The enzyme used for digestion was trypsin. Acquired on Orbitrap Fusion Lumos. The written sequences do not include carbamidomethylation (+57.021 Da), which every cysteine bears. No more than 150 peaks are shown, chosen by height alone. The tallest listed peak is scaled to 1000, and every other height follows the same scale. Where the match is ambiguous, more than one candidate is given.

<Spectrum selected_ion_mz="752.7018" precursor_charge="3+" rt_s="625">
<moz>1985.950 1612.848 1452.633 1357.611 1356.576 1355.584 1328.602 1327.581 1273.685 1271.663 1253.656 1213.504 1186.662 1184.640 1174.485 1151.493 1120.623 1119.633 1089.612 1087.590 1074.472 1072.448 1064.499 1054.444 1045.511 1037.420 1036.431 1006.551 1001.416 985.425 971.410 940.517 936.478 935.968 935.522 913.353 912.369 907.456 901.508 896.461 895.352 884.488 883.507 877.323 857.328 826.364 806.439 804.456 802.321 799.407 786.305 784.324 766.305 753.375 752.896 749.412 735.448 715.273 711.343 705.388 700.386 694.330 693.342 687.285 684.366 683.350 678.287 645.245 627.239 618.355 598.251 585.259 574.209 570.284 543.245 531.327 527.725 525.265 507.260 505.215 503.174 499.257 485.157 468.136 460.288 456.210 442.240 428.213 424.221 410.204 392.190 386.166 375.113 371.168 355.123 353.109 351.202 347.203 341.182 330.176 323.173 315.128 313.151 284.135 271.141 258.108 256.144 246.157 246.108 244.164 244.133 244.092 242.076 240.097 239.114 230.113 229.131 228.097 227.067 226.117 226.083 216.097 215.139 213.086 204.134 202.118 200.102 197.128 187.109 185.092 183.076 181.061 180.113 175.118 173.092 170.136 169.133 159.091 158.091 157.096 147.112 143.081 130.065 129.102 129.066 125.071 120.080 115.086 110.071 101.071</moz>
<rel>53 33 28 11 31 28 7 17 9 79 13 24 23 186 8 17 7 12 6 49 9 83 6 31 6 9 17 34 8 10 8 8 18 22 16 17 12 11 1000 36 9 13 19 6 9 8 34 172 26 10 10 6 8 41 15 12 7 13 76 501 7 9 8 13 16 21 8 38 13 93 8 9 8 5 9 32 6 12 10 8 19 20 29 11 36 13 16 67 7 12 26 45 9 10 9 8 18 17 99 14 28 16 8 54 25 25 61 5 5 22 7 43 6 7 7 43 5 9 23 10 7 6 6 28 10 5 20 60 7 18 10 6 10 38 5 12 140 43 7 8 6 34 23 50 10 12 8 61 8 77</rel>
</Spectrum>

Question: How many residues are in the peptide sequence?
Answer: It contains 22 residues.

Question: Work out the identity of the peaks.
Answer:
m/z 101.071: imm. Q
m/z 115.086: a2
m/z 125.071: b2-H2O
m/z 143.081: b2
m/z 157.096: int. SP-CO
m/z 158.091: y1-NH3
m/z 159.091: imm. W
m/z 169.133: int. PV-CO
m/z 170.136: int. PV-CO isotope
m/z 173.092: int. TA
m/z 175.118: y1
m/z 185.092: int. SP
m/z 187.109: int. VS
m/z 197.128: int. PV
m/z 200.102: int. AQ
m/z 213.086: int. DP
m/z 215.139: int. LT
m/z 216.097: int. QD-CO
m/z 228.097: int. SSA-H2O
m/z 229.131: y2-NH3
m/z 244.092: int. QD
m/z 246.108: int. SSA
m/z 246.157: y2
m/z 271.141: b3
m/z 315.128: int. AQD
m/z 330.176: y3-NH3
m/z 341.182: int. PDK
m/z 347.203: y3
m/z 371.168: int. SPW
m/z 375.113: int. DGSD
m/z 386.166: b4
m/z 428.213: int. PDKS
m/z 456.210: int. DPDK
m/z 460.288: y4
m/z 525.265: int. PDKSP
m/z 527.725: b11-H2O++
m/z 531.327: y5
m/z 585.259: b12++
m/z 618.355: y6
m/z 627.239: b7-H2O
m/z 645.245: b7
m/z 700.386: y13++
m/z 705.388: y7
m/z 711.343: int. PDKSPW
m/z 804.456: y8
m/z 857.328: b9
m/z 884.488: y9-NH3
m/z 901.508: y9
m/z 907.456: y17++
m/z 935.968: y18++
m/z 936.478: y18++ isotope
m/z 985.425: b10
m/z 1054.444: b11-H2O
m/z 1072.448: b11
m/z 1087.590: y10
m/z 1151.493: b12-H2O
m/z 1184.640: y11
m/z 1253.656: y12-H2O
m/z 1271.663: y12
m/z 1327.581: a13
m/z 1355.584: b13
m/z 1356.576: b13 isotope
m/z 1452.633: b14
m/z 1985.950: y19

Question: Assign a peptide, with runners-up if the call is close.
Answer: AAQDGSDPDKSPWPVSSALTAR
Conf.: secure

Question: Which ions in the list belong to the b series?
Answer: b2, b3, b4, b7, b9, b10, b11, b12, b13 and b14.